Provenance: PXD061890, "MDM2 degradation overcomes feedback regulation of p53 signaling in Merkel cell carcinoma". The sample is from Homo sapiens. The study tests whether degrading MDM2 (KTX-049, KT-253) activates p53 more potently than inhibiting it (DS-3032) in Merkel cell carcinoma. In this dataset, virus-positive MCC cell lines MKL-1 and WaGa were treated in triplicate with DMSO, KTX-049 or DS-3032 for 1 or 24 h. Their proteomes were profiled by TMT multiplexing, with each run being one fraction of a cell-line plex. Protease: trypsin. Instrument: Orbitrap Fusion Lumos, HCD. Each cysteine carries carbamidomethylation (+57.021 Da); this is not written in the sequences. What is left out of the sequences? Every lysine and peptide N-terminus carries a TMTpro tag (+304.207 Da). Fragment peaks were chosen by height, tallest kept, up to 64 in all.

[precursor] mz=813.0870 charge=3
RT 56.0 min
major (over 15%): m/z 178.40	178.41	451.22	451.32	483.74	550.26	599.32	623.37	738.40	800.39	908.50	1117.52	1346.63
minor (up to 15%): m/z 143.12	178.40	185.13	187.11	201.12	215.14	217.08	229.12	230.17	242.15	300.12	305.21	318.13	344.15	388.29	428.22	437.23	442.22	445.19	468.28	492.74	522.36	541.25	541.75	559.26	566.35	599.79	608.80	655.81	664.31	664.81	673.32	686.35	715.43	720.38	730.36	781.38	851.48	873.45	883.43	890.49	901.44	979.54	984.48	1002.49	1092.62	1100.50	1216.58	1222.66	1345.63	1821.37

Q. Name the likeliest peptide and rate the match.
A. YMSNTTDVELAGLDGDK
Reliability: secure
Other candidates: none

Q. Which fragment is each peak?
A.
ion	m/z
int(LA)	185.13
int(VE-CO)	201.12
int(TD)	217.08
int(VE)	229.12
int(LAG)	242.15
int(TTD-H2O)	300.12
whole tag	305.21
int(TTD)	318.13
int(DVE)	344.15
int(TDVE)	445.19
y1	451.32
b1	468.28
y2	566.35
b2	599.32
y3	623.37
b3	686.35
y4-H2O	720.38
y4	738.40
b4	800.39
y5	851.48
b5-H2O	883.43
y6-H2O	890.49
b5	901.44
y6	908.50
y7	979.54
b6-H2O	984.48
b6	1002.49
y8	1092.62
b7-NH3	1100.50
b7	1117.52
b8	1216.58
b9	1345.63
b9 isotope	1346.63